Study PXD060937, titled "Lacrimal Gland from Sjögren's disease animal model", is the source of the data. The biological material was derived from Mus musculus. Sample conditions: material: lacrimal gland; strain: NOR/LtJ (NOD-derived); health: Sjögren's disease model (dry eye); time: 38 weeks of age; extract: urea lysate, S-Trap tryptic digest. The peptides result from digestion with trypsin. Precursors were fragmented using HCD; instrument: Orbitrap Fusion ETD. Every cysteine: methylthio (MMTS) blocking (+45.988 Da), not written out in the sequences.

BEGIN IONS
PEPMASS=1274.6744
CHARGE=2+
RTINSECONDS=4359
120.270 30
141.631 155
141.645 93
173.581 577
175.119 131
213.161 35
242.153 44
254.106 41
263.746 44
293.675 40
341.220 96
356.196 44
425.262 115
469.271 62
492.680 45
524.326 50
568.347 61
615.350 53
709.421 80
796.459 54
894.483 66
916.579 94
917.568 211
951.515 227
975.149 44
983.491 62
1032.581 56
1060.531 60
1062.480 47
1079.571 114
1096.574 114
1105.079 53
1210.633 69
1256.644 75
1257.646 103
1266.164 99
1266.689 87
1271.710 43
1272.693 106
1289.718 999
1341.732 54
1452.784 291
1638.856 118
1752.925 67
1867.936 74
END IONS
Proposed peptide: VLQAGVLDNWYPLQGGQGQVHLR
Probability: 99%
Mods: none
Precursor mass error: -0.2 ppm
Matched intensity: 60%
Backbone bonds with an ion: 16 of 22
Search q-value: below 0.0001
Source protein: Extended synaptotagmin-1 (Esyt1, Q3U7R1)
Position in protein: 413-435
Organism: Mus musculus
Measured neutral mass: 2547.334 Da
Order taken from the database: V1-L2, A4-G5, P12-L13, G16-Q17, G18-Q19, H21-L22
Matched peaks:
* 175.119 = y1
* 213.161 = b2
* 242.153 = LQ internal
* 341.220 = b3
* 356.196 = QAGV internal
* 425.262 = y3
* 469.271 = b5
* 524.326 = y4
* 568.347 = b6
* 709.421 = y6
* 796.459 = b8
* 894.483 = y8
* 951.515 = y9
* 1060.531 = y19-NH3^2
* 1079.571 = y10
* 1096.574 = b10
* 1266.164 = parent-NH3^2
* 1272.693 = y12-NH3
* 1289.718 = y12
* 1452.784 = y13
* 1638.856 = y14
* 1752.925 = y15
* 1867.936 = y16